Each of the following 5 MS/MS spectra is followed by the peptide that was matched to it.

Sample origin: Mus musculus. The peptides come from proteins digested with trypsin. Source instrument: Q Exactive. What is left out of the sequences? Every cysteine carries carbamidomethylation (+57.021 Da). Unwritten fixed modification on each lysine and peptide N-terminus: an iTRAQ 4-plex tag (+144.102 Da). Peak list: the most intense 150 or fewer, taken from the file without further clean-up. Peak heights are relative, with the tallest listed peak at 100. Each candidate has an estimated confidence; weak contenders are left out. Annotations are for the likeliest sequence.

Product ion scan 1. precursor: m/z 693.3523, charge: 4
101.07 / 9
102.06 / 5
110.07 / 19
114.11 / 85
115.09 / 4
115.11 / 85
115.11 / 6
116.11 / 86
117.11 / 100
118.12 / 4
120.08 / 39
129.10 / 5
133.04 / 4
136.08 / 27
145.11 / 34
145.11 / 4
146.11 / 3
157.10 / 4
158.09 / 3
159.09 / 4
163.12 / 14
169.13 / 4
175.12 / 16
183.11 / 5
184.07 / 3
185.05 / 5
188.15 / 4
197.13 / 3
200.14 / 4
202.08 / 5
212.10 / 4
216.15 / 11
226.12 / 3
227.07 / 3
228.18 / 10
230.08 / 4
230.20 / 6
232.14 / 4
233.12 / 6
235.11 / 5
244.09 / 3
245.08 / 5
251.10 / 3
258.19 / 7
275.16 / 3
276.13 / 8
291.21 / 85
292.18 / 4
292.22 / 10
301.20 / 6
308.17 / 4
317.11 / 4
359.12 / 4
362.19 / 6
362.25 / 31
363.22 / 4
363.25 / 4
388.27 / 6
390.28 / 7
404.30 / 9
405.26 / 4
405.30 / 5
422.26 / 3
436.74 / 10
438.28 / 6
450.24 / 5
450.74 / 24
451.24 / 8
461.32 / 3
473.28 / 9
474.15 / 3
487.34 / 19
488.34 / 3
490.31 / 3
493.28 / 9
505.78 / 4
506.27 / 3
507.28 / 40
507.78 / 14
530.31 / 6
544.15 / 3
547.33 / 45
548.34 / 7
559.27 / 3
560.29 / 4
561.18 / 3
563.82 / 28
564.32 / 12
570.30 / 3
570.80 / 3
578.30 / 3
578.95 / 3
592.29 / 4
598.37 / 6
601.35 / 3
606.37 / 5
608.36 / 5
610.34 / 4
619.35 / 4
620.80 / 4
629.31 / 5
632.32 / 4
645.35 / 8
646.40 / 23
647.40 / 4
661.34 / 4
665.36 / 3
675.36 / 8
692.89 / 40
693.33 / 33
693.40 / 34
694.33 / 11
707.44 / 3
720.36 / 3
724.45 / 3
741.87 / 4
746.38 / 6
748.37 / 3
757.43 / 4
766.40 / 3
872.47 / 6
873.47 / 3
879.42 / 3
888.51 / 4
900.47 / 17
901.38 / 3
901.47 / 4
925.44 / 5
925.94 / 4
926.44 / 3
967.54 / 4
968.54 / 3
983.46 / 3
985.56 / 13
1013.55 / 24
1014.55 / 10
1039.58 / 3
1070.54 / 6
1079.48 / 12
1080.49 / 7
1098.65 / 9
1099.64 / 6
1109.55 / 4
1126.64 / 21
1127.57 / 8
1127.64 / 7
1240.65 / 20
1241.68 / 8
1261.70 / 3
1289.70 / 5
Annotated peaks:
291.21 y1+ +K
362.25 y2+ +A
490.31 y3+ +Q
547.33 y4+ +G
646.40 y5+ +V
900.47 b7+
450.74 b7++
1013.55 b8+ +I
507.28 b8++
1126.64 b9+ +I
563.82 b9++
1289.70 b10+ +Y
645.35 b10++
746.38 b12++ +SN[Deamidated]
925.44 b15++ +NED
473.28 y3-NH3+
530.31 y4-NH3+
757.43 y6-NH3+
872.47 a7+
985.56 a8+
1098.65 a9+
1261.70 a10+
129.10 internal-VG-CO
157.10 internal-VG
202.08 internal-N[Deamidated]N-CO
227.07 internal-ED-H2O
230.08 internal-N[Deamidated]N
244.09 internal-EN
245.08 internal-ED
251.10 internal-YS
276.13 internal-FQ
317.11 internal-SN[Deamidated]N
359.12 internal-N[Deamidated]NE
474.15 internal-N[Deamidated]NED
101.07 immonium Q
102.06 immonium E
120.08 immonium F
136.08 immonium Y
145.11 whole tag
114.11 reporter ion
115.11 reporter ion
115.11 reporter ion
116.11 reporter ion
117.11 reporter ion
118.12 reporter ion iso1
146.11 whole tag iso1
292.22 y1+ iso1
363.25 y2+ iso1
451.24 b7++ iso1
507.78 b8++ iso1
548.34 y4+ iso1
564.32 b9++ iso1
647.40 y5+ iso1
873.47 a7+ iso1
901.47 b7+ iso1
925.94 b15++ iso1
926.44 b15++ iso2
1014.55 b8+ iso1
1099.64 a9+ iso1
1127.64 b9+ iso1
Sequence: TSRPENAIIYSN[Deamidated]NEDFQVGQAK (good); TSRPENAIIYSNN[Deamidated]EDFQVGQAK (speculative)
The doubt is over which residue is modified.
Elemental formula: C114[13C]6H188N32[15N]2O41
Calculated monoisotopic mass: 2769.3813 Da
Backbone bonds with an ion: 11 of 21
From protein: Transketolase (Tkt, P40142)

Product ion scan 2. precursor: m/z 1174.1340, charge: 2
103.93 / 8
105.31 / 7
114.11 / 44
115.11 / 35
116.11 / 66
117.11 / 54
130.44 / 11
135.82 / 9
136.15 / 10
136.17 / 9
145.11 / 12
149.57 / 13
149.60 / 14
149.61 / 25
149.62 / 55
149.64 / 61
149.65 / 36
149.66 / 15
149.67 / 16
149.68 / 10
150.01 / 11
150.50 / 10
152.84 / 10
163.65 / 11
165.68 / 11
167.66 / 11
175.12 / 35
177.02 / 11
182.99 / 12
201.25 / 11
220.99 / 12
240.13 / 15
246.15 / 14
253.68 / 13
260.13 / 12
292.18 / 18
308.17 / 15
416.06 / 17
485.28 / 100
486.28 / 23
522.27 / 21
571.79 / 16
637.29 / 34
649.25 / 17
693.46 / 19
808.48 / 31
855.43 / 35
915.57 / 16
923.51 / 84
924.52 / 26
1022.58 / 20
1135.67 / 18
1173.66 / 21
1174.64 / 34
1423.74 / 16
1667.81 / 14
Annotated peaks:
175.12 y1+ +R
246.15 y2+ +A
485.28 y5+ +APA
855.43 y9+
308.17 b1+ +Y
693.46 b3+ +IK
808.48 b4+ +D
923.51 b5+ +D
1022.58 b6+ +V
1135.67 b7+ +I
240.13 internal-APA
145.11 whole tag
114.11 reporter ion
115.11 reporter ion
116.11 reporter ion
117.11 reporter ion
486.28 y5+ iso1
Sequence: YIKDDVILNEPSADAPAAR selected as M+1 (firm)
Elemental formula: C98[13C]6H168N26[15N]2O33
Calculated monoisotopic mass: 2345.2471 Da
Backbone bonds with an ion: 10 of 18
From protein: Integral membrane protein 2B (Itm2b, O89051)

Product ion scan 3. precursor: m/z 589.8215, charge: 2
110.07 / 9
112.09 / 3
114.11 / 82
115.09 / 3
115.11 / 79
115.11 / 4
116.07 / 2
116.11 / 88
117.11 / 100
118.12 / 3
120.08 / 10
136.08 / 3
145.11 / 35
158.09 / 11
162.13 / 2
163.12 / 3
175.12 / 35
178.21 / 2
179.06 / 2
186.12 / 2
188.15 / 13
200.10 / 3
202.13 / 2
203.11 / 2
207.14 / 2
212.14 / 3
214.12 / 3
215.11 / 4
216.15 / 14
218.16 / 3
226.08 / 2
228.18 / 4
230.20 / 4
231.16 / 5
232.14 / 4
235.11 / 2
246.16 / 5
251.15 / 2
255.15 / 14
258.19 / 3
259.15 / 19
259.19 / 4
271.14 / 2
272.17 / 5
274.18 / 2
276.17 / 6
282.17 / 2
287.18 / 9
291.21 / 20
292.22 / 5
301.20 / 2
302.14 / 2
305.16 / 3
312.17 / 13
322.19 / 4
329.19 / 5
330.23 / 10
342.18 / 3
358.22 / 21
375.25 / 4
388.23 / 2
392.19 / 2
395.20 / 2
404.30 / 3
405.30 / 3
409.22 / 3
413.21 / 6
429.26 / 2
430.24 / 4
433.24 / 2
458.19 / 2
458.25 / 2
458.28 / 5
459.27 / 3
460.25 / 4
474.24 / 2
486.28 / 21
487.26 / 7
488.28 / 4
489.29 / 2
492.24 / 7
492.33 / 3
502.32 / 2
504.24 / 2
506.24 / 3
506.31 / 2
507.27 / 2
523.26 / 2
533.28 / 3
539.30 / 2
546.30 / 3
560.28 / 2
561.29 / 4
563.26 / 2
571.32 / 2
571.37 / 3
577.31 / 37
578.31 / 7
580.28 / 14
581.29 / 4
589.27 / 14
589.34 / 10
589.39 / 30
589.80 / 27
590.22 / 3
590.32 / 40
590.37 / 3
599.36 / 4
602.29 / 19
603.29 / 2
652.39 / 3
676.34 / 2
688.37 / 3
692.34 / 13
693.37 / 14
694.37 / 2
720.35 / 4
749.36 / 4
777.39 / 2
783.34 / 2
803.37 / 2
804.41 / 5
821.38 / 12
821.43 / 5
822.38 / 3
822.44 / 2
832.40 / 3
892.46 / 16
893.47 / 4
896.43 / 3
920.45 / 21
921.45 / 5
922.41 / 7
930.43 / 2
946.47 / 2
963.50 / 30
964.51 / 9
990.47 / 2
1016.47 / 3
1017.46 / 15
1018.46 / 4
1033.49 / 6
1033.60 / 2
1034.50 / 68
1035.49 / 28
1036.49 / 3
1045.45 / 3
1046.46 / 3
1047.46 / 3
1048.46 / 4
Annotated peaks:
175.12 y1+ +R
322.19 y2+ +F
409.22 y3+ +S
523.26 y4+ +N
580.28 y5+ +G
693.37 y6+ +I
892.46 y8+ +AQ
963.50 y9+ +A
216.15 b1+ +A
287.18 b2+ +A
358.22 b3+ +A
486.28 b4+ +Q
599.36 b5+ +I
158.09 y1-NH3+
305.16 y2-NH3+
392.19 y3-NH3+
506.24 y4-NH3+
563.26 y5-NH3+
676.34 y6-NH3+
804.41 y7-NH3+
946.47 y9-NH3+
188.15 a1+
259.19 a2+
330.23 a3+
458.28 a4+
571.37 a5+
271.14 internal-AAQ
413.21 internal-QIGN
112.09 immonium R-NH3
120.08 immonium F
145.11 whole tag
114.11 reporter ion
115.11 reporter ion
115.11 reporter ion
116.11 reporter ion
117.11 reporter ion
118.12 reporter ion iso1
581.29 y5+ iso1
694.37 y6+ iso1
893.47 y8+ iso1
964.51 y9+ iso1
Sequence: AAAQIGNSFR (firm)
Elemental formula: C48[13C]3H83N16[15N]O15
Calculated monoisotopic mass: 1177.6326 Da
Backbone bonds with an ion: 9 of 9
From protein: Glycine--tRNA ligase (Gars1, Q9CZD3)
Cleavage: one end was not made by the enzyme

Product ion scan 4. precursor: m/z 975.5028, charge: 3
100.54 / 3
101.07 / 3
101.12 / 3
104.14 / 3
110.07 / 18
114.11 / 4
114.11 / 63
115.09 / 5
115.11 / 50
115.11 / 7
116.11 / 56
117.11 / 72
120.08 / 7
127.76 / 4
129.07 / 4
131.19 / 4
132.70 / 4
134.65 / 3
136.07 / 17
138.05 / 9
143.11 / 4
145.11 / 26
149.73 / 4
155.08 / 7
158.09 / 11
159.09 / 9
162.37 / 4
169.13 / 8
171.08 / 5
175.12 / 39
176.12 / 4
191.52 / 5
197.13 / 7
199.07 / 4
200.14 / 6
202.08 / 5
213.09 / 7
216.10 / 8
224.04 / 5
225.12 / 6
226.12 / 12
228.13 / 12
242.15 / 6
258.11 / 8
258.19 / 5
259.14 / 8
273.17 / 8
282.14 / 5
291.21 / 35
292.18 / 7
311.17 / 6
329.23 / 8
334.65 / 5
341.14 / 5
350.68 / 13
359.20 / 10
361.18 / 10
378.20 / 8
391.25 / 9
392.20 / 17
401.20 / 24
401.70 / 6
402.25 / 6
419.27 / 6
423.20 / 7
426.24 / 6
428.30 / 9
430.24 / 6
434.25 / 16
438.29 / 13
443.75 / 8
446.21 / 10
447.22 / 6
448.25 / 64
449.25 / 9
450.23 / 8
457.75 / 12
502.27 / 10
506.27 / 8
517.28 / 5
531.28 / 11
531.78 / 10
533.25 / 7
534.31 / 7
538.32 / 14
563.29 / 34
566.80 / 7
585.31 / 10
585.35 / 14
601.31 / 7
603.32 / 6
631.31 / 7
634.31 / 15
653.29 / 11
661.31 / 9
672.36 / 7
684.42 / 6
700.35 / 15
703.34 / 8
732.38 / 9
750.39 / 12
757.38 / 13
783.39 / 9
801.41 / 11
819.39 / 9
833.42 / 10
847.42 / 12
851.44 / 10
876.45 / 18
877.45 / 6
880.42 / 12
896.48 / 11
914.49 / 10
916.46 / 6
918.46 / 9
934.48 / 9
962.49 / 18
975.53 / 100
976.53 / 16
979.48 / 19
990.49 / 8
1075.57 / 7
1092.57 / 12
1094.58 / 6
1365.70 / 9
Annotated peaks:
175.12 y1+ +R
448.25 y4+ +ATT
282.14 y5++ +N[Deamidated]
634.31 y6+ +A
962.49 y9+ +TNI
1075.57 y10+ +I
292.18 b1+ +F
434.25 b3+ +AA
563.29 b4+ +E
700.35 b5+ +H
350.68 b5++
801.41 b6+ +T
401.20 b6++
914.49 b7+ +I
457.75 b7++
531.28 b8++ +F
566.80 b9++ +A
158.09 y1-NH3+
259.14 y2-NH3+
359.20 y3-H2O+
430.24 y4-H2O+
783.39 b6-H2O+
392.20 b6-H2O++
896.48 b7-H2O+
601.31 b10-H2O++
916.46 b16-H2O++
672.36 a5+
258.11 internal-AN[Deamidated]A
101.07 immonium Q
110.07 immonium H
120.08 immonium F
145.11 whole tag
114.11 reporter ion
114.11 reporter ion
115.11 reporter ion
115.11 reporter ion
116.11 reporter ion
117.11 reporter ion
176.12 y1+ iso1
401.70 b6++ iso1
449.25 y4+ iso1
531.78 b8++ iso1
Sequence: FAAEHTIFASNTSSLQITNIAN[Deamidated]ATTR (firm)
Elemental formula: C124[13C]3H202N35[15N]O43
Calculated monoisotopic mass: 2923.4797 Da
Backbone bonds with an ion: 14 of 25
From protein: Hydroxyacyl-coenzyme A dehydrogenase, mitochondrial (Hadh, Q61425)

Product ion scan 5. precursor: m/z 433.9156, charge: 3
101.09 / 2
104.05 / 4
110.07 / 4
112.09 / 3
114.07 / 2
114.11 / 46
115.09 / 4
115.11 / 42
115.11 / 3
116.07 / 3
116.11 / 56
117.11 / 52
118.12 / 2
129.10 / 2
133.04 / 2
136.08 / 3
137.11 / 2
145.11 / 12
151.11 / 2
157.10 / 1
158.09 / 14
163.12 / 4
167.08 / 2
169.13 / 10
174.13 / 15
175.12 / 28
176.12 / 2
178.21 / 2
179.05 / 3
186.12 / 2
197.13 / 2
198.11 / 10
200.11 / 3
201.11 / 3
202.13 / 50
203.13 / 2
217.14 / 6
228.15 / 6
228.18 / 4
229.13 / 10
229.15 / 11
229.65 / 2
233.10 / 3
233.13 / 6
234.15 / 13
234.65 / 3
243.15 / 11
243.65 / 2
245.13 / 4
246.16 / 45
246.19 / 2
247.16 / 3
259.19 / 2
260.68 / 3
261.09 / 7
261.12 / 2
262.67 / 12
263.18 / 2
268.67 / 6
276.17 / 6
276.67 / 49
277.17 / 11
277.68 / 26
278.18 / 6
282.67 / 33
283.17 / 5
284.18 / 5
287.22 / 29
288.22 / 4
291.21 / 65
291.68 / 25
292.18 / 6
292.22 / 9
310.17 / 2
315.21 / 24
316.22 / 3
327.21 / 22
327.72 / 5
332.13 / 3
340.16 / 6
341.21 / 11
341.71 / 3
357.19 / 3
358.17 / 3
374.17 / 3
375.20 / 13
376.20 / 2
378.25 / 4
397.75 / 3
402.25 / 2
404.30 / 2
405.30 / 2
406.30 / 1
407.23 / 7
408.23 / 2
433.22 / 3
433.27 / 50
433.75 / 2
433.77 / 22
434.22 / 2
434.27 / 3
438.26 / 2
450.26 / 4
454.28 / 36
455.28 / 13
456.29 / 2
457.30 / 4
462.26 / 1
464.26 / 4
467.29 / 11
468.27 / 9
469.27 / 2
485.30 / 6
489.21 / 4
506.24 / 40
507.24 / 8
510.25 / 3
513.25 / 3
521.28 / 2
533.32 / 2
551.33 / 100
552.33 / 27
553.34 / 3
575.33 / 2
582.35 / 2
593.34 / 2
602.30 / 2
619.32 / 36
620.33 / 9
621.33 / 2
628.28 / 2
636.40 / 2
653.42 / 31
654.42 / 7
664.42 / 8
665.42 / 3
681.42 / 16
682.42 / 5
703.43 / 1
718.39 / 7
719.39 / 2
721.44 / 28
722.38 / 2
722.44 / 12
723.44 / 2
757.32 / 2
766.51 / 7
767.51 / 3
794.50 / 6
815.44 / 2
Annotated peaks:
175.12 y1+ +R
246.16 y2+ +A
375.20 y3+ +E
506.24 y4+ +M
619.32 y5+ +L
718.39 y6+ +V
815.44 y7+ +P
151.11 b1++ +R
485.30 b3+ +PS
243.15 b3++
582.35 b4+ +P
291.68 b4++
681.42 b5+ +V
341.21 b5++
794.50 b6+ +L
397.75 b6++
158.09 y1-NH3+
228.15 y2-H2O+
229.13 y2-NH3+
357.19 y3-H2O+
358.17 y3-NH3+
489.21 y4-NH3+
602.30 y5-NH3+
467.29 b3-H2O+
468.27 b3-NH3+
234.15 b3-H2O++
282.67 b4-H2O++
457.30 a3+
653.42 a5+
766.51 a6+
332.13 internal-MEA
374.17 internal-LME
104.05 immonium M
112.09 immonium R-NH3
145.11 whole tag
114.11 reporter ion
115.11 reporter ion
115.11 reporter ion
116.11 reporter ion
117.11 reporter ion
118.12 reporter ion iso1
176.12 y1+ iso1
234.65 b3-H2O++ iso1
243.65 b3++ iso1
247.16 y2+ iso1
283.17 b4-H2O++ iso1
292.18 b4++ iso1
341.71 b5++ iso1
376.20 y3+ iso1
469.27 b3-NH3+ iso1
507.24 y4+ iso1
620.33 y5+ iso1
654.42 a5+ iso1
682.42 b5+ iso1
719.39 y6+ iso1
767.51 a6+ iso1
Sequence: RPSPVLMEAR (firm)
Elemental formula: C53[13C]3H98N17[15N]O15S
Calculated monoisotopic mass: 1298.7251 Da
Backbone bonds with an ion: 8 of 9
From protein: Acrosin (Acr, P23578)
Cleavage: one end was not made by the enzyme